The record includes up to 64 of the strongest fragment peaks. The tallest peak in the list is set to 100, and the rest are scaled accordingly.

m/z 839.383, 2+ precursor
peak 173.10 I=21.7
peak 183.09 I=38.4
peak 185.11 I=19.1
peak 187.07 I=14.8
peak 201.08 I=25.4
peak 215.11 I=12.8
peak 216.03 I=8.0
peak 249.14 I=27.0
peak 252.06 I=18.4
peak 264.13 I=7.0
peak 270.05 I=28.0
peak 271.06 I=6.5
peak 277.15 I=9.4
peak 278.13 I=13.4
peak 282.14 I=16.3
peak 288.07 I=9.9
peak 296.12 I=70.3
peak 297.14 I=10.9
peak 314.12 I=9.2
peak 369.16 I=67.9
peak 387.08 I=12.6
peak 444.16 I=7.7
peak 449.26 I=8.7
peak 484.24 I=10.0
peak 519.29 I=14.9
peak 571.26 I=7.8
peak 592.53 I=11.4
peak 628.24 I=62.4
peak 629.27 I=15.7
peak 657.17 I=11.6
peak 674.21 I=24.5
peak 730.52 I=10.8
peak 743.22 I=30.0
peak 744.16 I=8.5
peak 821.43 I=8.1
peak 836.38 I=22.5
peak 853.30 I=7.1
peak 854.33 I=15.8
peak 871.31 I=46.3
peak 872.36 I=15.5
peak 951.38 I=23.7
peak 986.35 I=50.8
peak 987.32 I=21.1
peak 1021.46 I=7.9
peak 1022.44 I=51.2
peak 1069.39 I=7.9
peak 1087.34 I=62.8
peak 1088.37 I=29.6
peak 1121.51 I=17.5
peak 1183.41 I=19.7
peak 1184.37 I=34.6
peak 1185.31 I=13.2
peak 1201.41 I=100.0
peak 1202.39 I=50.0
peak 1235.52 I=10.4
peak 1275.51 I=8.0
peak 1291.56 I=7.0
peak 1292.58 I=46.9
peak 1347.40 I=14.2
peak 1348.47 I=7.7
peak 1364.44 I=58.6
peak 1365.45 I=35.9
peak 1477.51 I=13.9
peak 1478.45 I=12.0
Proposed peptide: VTLYNTDQDGSDSPR[+10.0083]
ID confidence: 0.99
Modifications: a heavy SILAC label on R15 | Protein's organism: Homo sapiens | Precursor neutral mass: 1676.751 Da | Residues the ladder does not order: V1-T2
Peak assignments:
peak 173.10 I=21.7 = a2
peak 183.09 I=38.4 = b2-H2O
peak 185.11 I=19.1 = y1
peak 187.07 I=14.8 = unassigned
peak 201.08 I=25.4 = b2
peak 215.11 I=12.8 = unassigned
peak 216.03 I=8.0 = unassigned
peak 249.14 I=27.0 = unassigned
peak 252.06 I=18.4 = unassigned
peak 264.13 I=7.0 = y2-H2O
peak 270.05 I=28.0 = unassigned
peak 271.06 I=6.5 = unassigned
peak 277.15 I=9.4 = unassigned
peak 278.13 I=13.4 = unassigned
peak 282.14 I=16.3 = y2
peak 288.07 I=9.9 = unassigned
peak 296.12 I=70.3 = b3-H2O
peak 297.14 I=10.9 = unassigned
peak 314.12 I=9.2 = b3
peak 369.16 I=67.9 = y3
peak 387.08 I=12.6 = unassigned
peak 444.16 I=7.7 = unassigned
peak 449.26 I=8.7 = a4
peak 484.24 I=10.0 = y4
peak 519.29 I=14.9 = unassigned
peak 571.26 I=7.8 = y5
peak 592.53 I=11.4 = unassigned
peak 628.24 I=62.4 = y6
peak 629.27 I=15.7 = y6 M+1
peak 657.17 I=11.6 = unassigned
peak 674.21 I=24.5 = unassigned
peak 730.52 I=10.8 = unassigned
peak 743.22 I=30.0 = y7
peak 744.16 I=8.5 = y7 M+1
peak 821.43 I=8.1 = unassigned
peak 836.38 I=22.5 = unassigned
peak 853.30 I=7.1 = y8-H2O
peak 854.33 I=15.8 = y8-NH3
peak 871.31 I=46.3 = y8
peak 872.36 I=15.5 = y8 M+1
peak 951.38 I=23.7 = unassigned
peak 986.35 I=50.8 = y9
peak 987.32 I=21.1 = y9 M+1
peak 1021.46 I=7.9 = unassigned
peak 1022.44 I=51.2 = unassigned
peak 1069.39 I=7.9 = y10-H2O
peak 1087.34 I=62.8 = y10
peak 1088.37 I=29.6 = y10 M+1
peak 1121.51 I=17.5 = unassigned
peak 1183.41 I=19.7 = y11-H2O
peak 1184.37 I=34.6 = y11-NH3
peak 1185.31 I=13.2 = y11-NH3 M+1
peak 1201.41 I=100.0 = y11
peak 1202.39 I=50.0 = y11 M+1
peak 1235.52 I=10.4 = unassigned
peak 1275.51 I=8.0 = unassigned
peak 1291.56 I=7.0 = b12-H2O
peak 1292.58 I=46.9 = unassigned
peak 1347.40 I=14.2 = y12-NH3
peak 1348.47 I=7.7 = y12-NH3 M+1
peak 1364.44 I=58.6 = y12
peak 1365.45 I=35.9 = y12 M+1
peak 1477.51 I=13.9 = y13
peak 1478.45 I=12.0 = y13 M+1

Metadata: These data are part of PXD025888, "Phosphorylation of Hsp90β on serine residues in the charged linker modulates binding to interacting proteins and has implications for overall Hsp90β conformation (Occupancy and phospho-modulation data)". The sample was sourced from Homo sapiens. These spectra were measured on Orbitrap Fusion. Low-resolution MS/MS; allow 0.5 m/z on fragment masses.